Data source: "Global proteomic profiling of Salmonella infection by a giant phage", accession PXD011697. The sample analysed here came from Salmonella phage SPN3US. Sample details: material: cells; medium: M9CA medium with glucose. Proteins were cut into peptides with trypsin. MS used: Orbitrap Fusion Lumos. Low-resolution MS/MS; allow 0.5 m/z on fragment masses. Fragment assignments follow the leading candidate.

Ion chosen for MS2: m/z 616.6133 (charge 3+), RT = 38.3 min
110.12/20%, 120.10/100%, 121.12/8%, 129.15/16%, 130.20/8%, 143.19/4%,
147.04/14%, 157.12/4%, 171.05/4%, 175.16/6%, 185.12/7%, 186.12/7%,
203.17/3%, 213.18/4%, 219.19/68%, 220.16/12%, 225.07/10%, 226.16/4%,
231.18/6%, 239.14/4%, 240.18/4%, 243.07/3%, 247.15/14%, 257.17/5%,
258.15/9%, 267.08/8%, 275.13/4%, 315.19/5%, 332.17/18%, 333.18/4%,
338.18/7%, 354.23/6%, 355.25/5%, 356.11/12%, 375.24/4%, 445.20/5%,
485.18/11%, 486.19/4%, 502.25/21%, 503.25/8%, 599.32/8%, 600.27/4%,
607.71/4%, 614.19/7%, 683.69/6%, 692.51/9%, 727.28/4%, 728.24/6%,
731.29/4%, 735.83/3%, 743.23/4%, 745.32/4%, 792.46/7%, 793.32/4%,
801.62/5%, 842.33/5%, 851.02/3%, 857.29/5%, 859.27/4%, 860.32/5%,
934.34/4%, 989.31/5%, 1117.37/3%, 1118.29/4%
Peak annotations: imm(H) at 110.12, imm(F) at 120.10, y1-H2O+ at 129.15, y1+ at 147.04, a2+ at 219.19, b2+ at 247.15, y2-H2O+ at 257.17, y2-NH3+ at 258.15, y2+ at 275.13, y3+ at 332.17, y4+ at 445.20, y5-NH3+ or y13-H2O+++ at 485.18, y5+ at 502.25, y5+ iso1 at 503.25, y6-H2O+ at 599.32, y12++ at 692.51, b6+ at 731.29, y13++ at 735.83, y7+ at 745.32, y15++ at 851.02, y8+ at 859.27, b7+ at 860.32, b8+ at 989.31, y10+ at 1117.37
Candidates:
* FVMSHEEENQDGLGQK | 0.99
Elemental formula: C77H118N22O29S; Calculated monoisotopic mass: 1846.8156 Da; Bond coverage: 13 of 15; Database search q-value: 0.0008; Protein match: Uncharacterized protein (SPN3US_0070, G5DEG3); Organism: Salmonella phage; Neutral mass: 1846.818 Da